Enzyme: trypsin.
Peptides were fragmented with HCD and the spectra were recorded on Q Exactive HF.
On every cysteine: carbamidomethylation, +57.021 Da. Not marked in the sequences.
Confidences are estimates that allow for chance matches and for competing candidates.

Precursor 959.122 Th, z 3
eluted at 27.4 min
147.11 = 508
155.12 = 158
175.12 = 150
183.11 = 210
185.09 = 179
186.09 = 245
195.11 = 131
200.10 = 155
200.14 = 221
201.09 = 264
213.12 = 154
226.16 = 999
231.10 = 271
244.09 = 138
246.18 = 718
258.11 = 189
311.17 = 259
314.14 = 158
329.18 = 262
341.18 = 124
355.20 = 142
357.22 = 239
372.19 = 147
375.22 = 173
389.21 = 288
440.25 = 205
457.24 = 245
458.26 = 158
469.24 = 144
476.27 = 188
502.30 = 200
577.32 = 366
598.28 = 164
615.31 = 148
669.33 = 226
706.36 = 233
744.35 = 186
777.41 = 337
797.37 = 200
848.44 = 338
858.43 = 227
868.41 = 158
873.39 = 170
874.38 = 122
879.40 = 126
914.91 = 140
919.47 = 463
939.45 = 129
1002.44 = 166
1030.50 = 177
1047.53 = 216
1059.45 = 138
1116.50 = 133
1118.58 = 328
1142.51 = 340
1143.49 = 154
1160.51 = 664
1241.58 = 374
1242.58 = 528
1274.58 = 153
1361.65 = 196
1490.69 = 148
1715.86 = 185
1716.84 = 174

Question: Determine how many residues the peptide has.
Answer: 28 amino acid residues.

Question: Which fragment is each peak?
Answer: 226.16 (int. PK), 246.18 (y2), 1160.51 (b12), 147.11 (y1), 919.47 (y9), 577.32 (y5), 1142.51 (b12-18), 848.44 (y8), 777.41 (y7), 1118.58 (y11), 231.10 (int. TE), 201.09 (int. AE), 329.18 (b3), 311.17 (b3-18), 457.24 (b5), 186.09 (int. GAG), 357.22 (y3-18), 706.36 (y6), 858.43 (y16(2+)), 669.33 (int. PKENEA), 200.14 (b2), 1047.53 (y10), 183.11 (b2-17), 1361.65 (y13), 258.11 (int. AEG), 476.27 (y4), 744.35 (b8), 1715.86 (y16), 185.09 (b4-17(2+)), 1030.50 (y10-17), 375.22 (y3), 873.39 (b9), 1002.44 (b10), 598.28 (b7-17), 458.26 (y4-18), 200.10 (int. AQ), 1143.49 (b12-17), 1490.69 (y14), 615.31 (b7), 372.19 (int. KEN), 469.24 (int. PKEN), 355.20 (int. PKE), 914.91 (b18(2+)), 1059.45 (b11), 244.09 (int. EN), 879.40 (b17(2+))

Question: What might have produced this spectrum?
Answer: KAEGAGTEEEGTPKENEAQAAAETTEVK (prob. 98%)

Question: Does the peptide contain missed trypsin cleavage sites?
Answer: Yes; the enzyme missed 2, after K1 and K14.

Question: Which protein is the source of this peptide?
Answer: Brain abundant membrane attached signal protein 1 (BASP1, A0ABI7YMM6), residues 45 to 72.

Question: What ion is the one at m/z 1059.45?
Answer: m/z 1059.45 is due to b11, that is, the first 11 residues (KAEGAGTEEEG), charge 1+.